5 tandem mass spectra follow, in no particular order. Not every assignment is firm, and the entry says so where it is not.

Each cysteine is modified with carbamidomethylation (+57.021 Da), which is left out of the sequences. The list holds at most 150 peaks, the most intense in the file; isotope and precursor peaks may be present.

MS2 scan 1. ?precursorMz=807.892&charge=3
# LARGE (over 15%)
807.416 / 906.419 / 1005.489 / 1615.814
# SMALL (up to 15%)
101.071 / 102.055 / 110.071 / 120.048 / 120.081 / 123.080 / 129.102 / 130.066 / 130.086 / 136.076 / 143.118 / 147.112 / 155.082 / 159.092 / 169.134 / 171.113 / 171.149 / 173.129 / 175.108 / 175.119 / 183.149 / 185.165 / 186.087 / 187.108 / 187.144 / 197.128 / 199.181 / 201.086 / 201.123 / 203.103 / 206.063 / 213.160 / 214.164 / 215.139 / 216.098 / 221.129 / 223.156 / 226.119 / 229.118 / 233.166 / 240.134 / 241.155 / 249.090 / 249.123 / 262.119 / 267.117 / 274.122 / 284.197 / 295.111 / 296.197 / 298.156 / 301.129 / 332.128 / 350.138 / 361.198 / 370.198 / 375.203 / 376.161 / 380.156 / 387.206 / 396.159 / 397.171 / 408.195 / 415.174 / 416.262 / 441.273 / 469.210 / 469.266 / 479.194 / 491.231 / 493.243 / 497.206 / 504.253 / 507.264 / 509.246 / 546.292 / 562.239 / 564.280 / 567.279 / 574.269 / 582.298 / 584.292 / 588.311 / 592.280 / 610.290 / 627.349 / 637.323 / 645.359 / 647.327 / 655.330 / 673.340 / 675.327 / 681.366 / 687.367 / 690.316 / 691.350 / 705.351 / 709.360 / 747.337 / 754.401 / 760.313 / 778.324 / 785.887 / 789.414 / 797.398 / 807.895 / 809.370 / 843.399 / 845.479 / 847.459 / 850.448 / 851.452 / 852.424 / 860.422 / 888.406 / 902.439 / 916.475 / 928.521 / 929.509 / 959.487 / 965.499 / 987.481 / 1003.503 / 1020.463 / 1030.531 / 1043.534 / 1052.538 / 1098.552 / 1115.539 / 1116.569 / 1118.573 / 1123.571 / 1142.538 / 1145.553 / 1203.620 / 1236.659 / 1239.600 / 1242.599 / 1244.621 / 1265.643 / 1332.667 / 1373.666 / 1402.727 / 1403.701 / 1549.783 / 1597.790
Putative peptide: not identified
Precursor neutral mass: 2420.654 Da

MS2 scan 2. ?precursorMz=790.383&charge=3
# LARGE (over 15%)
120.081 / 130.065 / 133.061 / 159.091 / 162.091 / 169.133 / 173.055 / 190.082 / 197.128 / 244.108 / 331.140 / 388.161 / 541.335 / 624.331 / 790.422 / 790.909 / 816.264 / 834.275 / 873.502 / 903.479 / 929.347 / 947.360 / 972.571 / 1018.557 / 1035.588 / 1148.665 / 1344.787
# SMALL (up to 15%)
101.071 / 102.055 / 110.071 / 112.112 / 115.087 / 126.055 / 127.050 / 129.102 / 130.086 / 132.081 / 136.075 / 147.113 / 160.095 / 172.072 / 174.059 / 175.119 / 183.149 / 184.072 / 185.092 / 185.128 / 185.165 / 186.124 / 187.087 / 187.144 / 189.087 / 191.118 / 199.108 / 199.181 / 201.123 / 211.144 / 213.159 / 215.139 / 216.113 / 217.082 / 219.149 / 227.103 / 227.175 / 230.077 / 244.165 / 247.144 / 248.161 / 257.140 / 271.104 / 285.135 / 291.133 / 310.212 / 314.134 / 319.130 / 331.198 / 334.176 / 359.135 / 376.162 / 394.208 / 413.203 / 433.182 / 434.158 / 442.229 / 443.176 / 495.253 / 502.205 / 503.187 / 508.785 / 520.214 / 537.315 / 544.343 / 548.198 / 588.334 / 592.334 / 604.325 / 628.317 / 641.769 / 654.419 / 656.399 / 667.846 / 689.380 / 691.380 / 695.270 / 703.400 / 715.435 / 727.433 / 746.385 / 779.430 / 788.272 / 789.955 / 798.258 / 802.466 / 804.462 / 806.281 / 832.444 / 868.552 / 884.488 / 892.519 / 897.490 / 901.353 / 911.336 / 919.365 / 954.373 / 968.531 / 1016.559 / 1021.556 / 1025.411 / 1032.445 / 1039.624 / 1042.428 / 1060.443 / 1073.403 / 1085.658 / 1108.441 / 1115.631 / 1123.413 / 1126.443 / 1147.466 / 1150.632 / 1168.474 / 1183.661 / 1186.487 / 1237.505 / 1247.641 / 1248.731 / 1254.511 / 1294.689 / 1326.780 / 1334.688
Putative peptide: not identified
Precursor neutral mass: 2368.127 Da

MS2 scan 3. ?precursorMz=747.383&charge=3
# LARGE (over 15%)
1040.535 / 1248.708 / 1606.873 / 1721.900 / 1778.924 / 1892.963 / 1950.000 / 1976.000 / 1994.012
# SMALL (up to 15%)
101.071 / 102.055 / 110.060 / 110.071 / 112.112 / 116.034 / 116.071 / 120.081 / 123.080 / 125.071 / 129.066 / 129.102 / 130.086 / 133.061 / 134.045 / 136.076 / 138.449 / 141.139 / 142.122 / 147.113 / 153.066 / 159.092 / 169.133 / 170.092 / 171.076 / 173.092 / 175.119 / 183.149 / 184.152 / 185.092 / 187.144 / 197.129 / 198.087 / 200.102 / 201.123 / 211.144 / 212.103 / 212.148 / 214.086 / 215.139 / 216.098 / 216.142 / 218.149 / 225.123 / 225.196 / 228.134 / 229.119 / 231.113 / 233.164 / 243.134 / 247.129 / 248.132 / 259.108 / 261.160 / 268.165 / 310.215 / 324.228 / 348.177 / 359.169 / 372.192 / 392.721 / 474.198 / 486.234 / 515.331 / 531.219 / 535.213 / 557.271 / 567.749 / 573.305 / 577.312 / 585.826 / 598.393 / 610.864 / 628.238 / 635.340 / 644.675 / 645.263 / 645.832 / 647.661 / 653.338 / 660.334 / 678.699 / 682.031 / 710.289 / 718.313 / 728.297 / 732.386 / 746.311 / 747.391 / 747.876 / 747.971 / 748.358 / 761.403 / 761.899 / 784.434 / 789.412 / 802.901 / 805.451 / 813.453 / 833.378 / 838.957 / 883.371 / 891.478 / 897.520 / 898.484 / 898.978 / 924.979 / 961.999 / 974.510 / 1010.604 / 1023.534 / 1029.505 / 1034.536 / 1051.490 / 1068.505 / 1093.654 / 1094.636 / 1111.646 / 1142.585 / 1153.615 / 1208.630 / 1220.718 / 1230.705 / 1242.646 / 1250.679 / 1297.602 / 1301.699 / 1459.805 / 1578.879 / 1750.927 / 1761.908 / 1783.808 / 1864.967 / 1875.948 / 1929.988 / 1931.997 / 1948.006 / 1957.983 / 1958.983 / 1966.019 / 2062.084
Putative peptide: unidentified
Precursor neutral mass: 2239.127 Da

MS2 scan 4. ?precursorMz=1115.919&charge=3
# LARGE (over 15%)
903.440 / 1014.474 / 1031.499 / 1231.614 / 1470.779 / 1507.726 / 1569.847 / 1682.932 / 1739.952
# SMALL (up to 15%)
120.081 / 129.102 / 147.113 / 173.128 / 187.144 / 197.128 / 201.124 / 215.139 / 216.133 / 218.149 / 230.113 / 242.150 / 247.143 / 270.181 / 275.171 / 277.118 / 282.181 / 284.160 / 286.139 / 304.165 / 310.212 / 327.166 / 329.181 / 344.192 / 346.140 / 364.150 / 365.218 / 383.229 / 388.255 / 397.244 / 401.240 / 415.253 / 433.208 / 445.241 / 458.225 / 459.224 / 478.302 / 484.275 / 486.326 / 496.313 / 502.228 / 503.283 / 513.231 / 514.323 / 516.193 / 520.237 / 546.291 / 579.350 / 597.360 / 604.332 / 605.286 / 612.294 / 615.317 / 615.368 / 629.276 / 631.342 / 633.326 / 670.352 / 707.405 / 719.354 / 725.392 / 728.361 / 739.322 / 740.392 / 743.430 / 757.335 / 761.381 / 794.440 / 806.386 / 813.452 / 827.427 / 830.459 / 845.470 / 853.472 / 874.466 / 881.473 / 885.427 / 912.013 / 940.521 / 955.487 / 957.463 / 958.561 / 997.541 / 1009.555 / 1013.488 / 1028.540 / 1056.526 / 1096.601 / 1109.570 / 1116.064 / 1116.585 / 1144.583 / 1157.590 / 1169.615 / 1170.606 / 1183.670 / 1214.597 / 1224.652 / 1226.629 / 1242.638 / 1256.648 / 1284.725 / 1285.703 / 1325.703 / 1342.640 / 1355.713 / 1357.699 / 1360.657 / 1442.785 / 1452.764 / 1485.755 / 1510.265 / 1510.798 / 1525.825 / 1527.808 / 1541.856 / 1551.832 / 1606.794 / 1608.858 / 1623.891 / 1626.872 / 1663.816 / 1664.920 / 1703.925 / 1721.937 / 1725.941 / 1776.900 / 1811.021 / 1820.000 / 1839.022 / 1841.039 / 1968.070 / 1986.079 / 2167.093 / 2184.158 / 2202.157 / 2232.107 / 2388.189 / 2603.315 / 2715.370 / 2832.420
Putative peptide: ITLSVTQSKPQTGEVIGVFESIQPSDTDLGAK - 99%
Modifications: none
Molecular formula: C146H241N37O52
Calculated mass: 3344.7351 Da
Precursor neutral mass: 3344.735 Da
Interpreted peaks: 120.081 -> immonium F, 129.102 -> y(1)-H2O, 147.113 -> y(1), 187.144 -> a(2), 197.128 -> b(2)-H2O, 201.124 -> y(2)-NH3, 215.139 -> b(2), 216.133 -> int(SK), 218.149 -> y(2), 230.113 -> int(TQ), 242.150 -> int(IQ), 247.143 -> int(VF), 270.181 -> int(VIG), 275.171 -> y(3), 277.118 -> int(FE), 286.139 -> int(GEV), 304.165 -> int(GVF), 310.212 -> b(3)-H2O, 327.166 -> int(PQT), 329.181 -> int(VTQ), 344.192 -> int(QSK), 346.140 -> int(FES-H2O), 364.150 -> int(FES), 388.255 -> y(4), 397.244 -> b(4)-H2O, 401.240 -> int(TLSV), 415.253 -> b(4), 433.208 -> int(GVFE), 445.241 -> int(TQSK), 458.225 -> int(ESIQ), 486.326 -> a(5), 496.313 -> b(5)-H2O, 503.283 -> y(5), 513.231 -> int(PQTGE), 514.323 -> b(5), 516.193 -> int(PSDTD), 597.360 -> b(6)-H2O, 604.332 -> y(6), 612.294 -> int(PQTGEV), 615.368 -> b(6), 629.276 -> int(PSDTDL), 719.354 -> y(7), 743.430 -> b(7), 806.386 -> y(8), 830.459 -> b(8), 885.427 -> y(9)-H2O, 903.440 -> y(9), 958.561 -> b(9), 1013.488 -> y(10)-H2O, 1014.474 -> y(10)-NH3, 1031.499 -> y(10), 1144.583 -> y(11), 1183.670 -> b(11), 1214.597 -> y(12)-NH3, 1231.614 -> y(12), 1284.725 -> b(12), 1342.640 -> y(13)-H2O, 1360.657 -> y(13), 1442.785 -> a(14), 1452.764 -> b(14)-H2O, 1470.779 -> b(14), 1507.726 -> y(14), 1541.856 -> a(15), 1551.832 -> b(15)-H2O, 1569.847 -> b(15), 1606.794 -> y(15), 1663.816 -> y(16), 1664.920 -> b(16)-H2O, 1682.932 -> b(16), 1721.937 -> b(17)-H2O, 1739.952 -> b(17), 1776.900 -> y(17), 1811.021 -> a(18), 1839.022 -> b(18), 1968.070 -> b(19)-H2O, 1986.079 -> b(19), 2184.158 -> b(21)-H2O, 2202.157 -> b(21), 2388.189 -> y(23), 2603.315 -> y(25), 2832.420 -> y(27)

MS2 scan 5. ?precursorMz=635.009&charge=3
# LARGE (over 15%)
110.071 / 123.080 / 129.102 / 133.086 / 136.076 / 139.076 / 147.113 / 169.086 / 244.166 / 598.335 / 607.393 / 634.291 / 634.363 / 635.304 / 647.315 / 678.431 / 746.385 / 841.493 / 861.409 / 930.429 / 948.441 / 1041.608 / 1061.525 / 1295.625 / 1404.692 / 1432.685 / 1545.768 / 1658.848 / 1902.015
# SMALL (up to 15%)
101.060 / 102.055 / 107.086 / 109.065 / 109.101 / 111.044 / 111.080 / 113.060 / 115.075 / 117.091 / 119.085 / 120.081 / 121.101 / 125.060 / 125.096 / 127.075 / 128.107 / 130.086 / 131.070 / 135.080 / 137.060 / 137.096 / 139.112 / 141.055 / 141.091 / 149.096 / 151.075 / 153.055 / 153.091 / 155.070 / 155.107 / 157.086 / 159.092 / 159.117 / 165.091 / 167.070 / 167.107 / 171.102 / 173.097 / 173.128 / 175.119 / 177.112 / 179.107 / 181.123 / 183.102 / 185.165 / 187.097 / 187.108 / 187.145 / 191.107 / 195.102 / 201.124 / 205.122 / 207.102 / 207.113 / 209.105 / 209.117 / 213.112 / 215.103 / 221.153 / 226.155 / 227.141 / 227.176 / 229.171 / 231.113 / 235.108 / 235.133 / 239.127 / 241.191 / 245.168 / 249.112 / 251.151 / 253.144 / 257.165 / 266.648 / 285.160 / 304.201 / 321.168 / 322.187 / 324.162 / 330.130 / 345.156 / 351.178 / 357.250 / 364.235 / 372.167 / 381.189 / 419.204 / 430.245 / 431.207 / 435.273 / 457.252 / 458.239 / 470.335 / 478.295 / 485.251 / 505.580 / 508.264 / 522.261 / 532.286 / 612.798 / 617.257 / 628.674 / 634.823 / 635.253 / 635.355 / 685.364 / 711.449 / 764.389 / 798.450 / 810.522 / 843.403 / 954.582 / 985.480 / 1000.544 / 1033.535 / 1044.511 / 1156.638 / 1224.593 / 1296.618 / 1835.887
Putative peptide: not identified
Precursor neutral mass: 1902.005 Da

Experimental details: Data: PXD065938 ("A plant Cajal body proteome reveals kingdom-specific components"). Sampled organism(s): Nicotiana benthamiana. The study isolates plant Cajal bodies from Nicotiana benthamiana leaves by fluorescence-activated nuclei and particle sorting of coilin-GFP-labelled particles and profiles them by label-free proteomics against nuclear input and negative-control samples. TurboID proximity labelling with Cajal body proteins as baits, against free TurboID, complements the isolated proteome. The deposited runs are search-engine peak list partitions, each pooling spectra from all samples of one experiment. The peptides come from proteins digested with trypsin. These are deconvoluted peaks, so an ion of higher charge, the precursor included, can appear at its 1+ m/z.